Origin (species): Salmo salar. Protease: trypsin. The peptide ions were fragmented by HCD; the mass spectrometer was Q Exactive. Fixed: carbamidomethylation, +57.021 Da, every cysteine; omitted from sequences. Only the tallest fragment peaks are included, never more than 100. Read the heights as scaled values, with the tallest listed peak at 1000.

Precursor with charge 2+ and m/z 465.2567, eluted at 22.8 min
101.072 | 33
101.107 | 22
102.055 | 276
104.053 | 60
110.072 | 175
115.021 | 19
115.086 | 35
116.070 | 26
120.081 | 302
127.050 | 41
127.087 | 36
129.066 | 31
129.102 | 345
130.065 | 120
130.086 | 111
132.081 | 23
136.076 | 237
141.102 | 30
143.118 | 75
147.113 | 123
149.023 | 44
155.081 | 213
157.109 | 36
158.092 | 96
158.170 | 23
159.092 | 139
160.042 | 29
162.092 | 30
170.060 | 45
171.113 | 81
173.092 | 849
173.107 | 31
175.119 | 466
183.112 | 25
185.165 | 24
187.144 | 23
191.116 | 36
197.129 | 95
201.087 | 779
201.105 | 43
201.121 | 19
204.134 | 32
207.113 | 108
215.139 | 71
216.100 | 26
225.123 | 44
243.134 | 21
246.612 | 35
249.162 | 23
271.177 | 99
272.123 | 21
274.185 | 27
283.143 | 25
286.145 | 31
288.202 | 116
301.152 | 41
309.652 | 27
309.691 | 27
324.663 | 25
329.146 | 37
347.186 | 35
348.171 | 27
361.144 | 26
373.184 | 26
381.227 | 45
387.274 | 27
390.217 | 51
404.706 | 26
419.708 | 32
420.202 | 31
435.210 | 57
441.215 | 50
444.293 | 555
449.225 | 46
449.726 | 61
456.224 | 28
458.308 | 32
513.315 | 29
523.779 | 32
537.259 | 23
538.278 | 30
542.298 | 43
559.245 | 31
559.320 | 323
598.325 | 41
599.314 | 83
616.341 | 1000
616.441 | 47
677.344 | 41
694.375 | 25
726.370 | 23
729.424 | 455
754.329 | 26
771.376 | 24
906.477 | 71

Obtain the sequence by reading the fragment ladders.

The precursor has m/z 465.2567 and charge 2+, which gives a neutral mass of 928.499 Da.

y series | from C-terminus | start H2O + H+ (19.018):
y1 175.119: +156.101 = R
y2 288.202: +113.083 = L/I
y3 387.274: +99.072 = V
y4 444.293: +57.019 = G
y5 559.320: +115.027 = a gap consistent with D
y6 616.341: +57.021 = G
y7 729.424: +113.083 = L/I
Going from the last y ion to the whole peptide (MH+): 200.08 = perhaps A + E (order unknown)

That gives <200.08>LG<115.027>GVLR; these steps do not settle the rest. Read L as L or I.

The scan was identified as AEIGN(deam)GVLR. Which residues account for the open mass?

200.08 = AE (calculated 200.080)
115.027 = N(deam) (calculated 115.027)
Calculated mass 928.498 Da; observed 928.499 Da.

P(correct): 99%
Annotation:
  616.341 y6
  173.092 a2
  201.087 b2
  444.293 y4
  175.119 y1
  729.424 y7
  559.320 y5
  102.055 E immonium
  288.202 y2
  271.177 y2-NH3
  158.092 y1-NH3
  599.314 y6-NH3
  171.113 IG internal
  143.118 IG-CO internal
  215.139 EI-CO internal
  225.123 EI-H2O internal
  542.298 y5-NH3
  329.146 GN(deam)GV internal
  157.109 y1-H2O
  387.274 y3
  272.123 N(deam)GV internal
  243.134 EI internal